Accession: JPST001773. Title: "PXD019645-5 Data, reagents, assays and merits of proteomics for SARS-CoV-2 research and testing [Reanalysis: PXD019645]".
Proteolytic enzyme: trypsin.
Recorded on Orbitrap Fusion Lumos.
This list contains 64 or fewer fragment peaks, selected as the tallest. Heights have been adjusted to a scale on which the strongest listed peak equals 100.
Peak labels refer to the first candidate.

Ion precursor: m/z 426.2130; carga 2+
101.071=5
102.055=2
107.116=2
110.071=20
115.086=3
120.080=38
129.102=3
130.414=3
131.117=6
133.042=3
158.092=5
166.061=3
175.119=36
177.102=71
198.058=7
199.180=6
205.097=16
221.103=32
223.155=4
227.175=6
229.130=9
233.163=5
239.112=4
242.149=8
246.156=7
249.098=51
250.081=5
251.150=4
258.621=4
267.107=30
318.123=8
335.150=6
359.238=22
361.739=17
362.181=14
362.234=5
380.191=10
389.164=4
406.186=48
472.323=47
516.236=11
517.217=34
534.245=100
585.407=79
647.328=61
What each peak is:
534.245,y4
177.102,a2
647.328,y5
406.186,y3
120.080,Imm-F
175.119,y1
517.217,y4-NH3
205.097,b2
516.236,y4-H2O
242.149,internal-IQ
318.123,y2-NH3
335.150,y2
158.092,y1-NH3
101.071,Imm-Q
389.164,y3-NH3
133.042,Imm-C(cam)
Ranked matches:
1. GFIQAC[Carbamidomethyl]R [99%]
PTMs: carbamidomethylation on C6 | Formula: C36H58N12O10S | Monoisotopic mass: 850.4120 Da | Observed mass: 850.411 Da | Residues whose order the peaks leave open: G1-F2